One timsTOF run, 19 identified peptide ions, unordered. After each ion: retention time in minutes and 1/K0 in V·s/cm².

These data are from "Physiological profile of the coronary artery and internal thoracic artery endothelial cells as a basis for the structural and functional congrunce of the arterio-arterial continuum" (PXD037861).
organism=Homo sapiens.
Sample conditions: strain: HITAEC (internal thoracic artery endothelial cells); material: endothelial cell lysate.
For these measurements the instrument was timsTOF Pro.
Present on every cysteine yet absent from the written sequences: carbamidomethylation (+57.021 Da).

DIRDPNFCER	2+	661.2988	13.0	0.922
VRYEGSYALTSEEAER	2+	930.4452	15.0	1.114
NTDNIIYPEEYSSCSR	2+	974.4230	20.0	1.135
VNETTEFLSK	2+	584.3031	16.2	0.888
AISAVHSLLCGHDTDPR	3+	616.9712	18.0	0.910
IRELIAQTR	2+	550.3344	11.0	0.889
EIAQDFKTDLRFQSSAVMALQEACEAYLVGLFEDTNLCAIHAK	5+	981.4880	46.7	1.169
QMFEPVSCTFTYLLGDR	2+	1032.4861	41.0	1.186
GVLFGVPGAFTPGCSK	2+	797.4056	31.7	1.052
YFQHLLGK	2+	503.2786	16.3	0.862
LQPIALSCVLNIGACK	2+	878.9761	36.4	1.122
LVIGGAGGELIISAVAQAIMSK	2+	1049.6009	47.2	1.254
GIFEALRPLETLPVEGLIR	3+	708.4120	43.6	0.991
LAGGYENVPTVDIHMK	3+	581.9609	22.7	0.878
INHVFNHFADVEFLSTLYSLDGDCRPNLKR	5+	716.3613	35.8	0.960
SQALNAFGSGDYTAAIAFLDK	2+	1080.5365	39.0	1.234
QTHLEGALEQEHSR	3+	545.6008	9.7	0.869
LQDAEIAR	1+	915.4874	9.6	1.279
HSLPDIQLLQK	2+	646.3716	22.8	0.955